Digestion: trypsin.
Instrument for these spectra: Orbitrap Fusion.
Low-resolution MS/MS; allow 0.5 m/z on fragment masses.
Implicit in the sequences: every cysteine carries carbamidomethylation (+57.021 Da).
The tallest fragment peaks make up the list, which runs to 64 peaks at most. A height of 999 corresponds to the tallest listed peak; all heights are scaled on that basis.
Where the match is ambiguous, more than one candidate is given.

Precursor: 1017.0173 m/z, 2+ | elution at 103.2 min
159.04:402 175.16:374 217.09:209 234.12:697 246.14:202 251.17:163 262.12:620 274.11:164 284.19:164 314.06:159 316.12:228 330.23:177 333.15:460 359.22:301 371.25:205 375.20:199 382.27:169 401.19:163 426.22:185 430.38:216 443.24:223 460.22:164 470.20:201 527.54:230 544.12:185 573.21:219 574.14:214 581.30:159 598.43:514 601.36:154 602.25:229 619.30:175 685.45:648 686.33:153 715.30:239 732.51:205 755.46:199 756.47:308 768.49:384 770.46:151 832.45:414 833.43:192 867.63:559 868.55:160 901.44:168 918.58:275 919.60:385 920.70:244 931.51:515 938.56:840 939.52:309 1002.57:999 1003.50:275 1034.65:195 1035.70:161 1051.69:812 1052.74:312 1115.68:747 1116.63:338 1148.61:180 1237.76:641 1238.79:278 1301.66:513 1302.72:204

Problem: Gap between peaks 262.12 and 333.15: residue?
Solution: The match is alanine (A): gap 71.03, residue mass 71.04.

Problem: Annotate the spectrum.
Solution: y1+ +R 175.16; y2+ +A 246.14; y3+ +L 359.22; y4+ +A 430.38; y6+ +PA 598.43; y7+ +S 685.45; y8+ +M[Oxidation] 832.45; y9+ +V 931.51; y10+ +A 1002.57; y11+ +L 1115.68; y12+ +W 1301.66; b2+ +NF 262.12; b3+ +A 333.15; b7+ 619.30; y6-NH3+ 581.30; b3-NH3+ 316.12; b7-NH3+ 602.25; b8-NH3+ 715.30; b9-NH3+ 901.44; a2+ 234.12; imm. W 159.04; y7+ isotope 686.33; y8+ isotope 833.43; y10+ isotope 1003.50; y11+ isotope 1116.63; y12+ isotope 1302.72

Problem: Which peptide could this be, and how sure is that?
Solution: NFAGDGGLWLAVM[Oxidation]SPAALAR [very strong, 99%]

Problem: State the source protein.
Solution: Phosphoserine aminotransferase (serC, A0R429), residues 195 to 214.